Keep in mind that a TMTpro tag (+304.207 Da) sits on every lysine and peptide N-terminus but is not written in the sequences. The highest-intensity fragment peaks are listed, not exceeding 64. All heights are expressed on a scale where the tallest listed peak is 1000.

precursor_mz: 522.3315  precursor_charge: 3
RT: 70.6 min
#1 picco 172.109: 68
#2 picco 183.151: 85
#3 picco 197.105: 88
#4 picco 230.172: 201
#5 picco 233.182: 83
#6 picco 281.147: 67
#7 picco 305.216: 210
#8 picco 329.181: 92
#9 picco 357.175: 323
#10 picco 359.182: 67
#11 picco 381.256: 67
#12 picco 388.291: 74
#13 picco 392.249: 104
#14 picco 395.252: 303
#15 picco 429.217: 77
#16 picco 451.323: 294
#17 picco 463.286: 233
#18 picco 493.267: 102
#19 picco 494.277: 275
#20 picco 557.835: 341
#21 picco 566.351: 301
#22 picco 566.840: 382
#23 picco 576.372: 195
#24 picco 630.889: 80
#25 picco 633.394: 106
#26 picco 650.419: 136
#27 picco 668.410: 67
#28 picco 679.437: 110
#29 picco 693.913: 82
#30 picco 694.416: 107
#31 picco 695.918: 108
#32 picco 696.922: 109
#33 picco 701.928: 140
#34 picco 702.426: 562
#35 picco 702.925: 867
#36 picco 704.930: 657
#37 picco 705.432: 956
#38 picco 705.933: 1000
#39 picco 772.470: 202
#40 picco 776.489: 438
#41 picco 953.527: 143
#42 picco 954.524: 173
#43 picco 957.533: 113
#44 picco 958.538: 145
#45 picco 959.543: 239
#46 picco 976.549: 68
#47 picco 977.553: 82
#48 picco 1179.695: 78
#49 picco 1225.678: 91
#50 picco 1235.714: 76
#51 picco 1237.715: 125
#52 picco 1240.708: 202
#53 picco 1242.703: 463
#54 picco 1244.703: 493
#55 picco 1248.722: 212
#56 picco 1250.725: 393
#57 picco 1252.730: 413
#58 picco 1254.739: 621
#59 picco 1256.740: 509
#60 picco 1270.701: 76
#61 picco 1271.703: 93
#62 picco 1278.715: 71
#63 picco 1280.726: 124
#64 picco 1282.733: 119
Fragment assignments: 451.323 [y1], 566.351 [y2], 679.437 [y3], 776.489 [y4], 392.249 [b1], 463.286 [b2], 576.372 [b3], 633.394 [b4], 395.252 [b5^2], 557.835 [b8^2], 772.470 [b5-17], 305.216 [cleaved tag]
Leading candidate: SALGRPLDK
Certainty: 99%
Modified residues: only the fixed ones
Elemental formula: C57[13C]14H123N15[15N]4O19
Monoisotopic mass: 1563.9594 Da
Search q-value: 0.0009
Protein: Programmed cell death 6-interacting protein (Pdcd6ip, Q9WU78)
Residues: 52-60
Precursor neutral mass: 1563.973 Da

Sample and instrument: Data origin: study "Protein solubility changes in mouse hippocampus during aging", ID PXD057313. Sample organism: Mus musculus. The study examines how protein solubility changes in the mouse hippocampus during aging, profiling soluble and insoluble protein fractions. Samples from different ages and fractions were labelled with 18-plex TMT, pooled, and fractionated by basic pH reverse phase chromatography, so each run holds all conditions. Sample details: run type: fraction series; material: hippocampus; fraction: 8. enzyme=trypsin. Instrument = Orbitrap Exploris 480; fragmentation = HCD.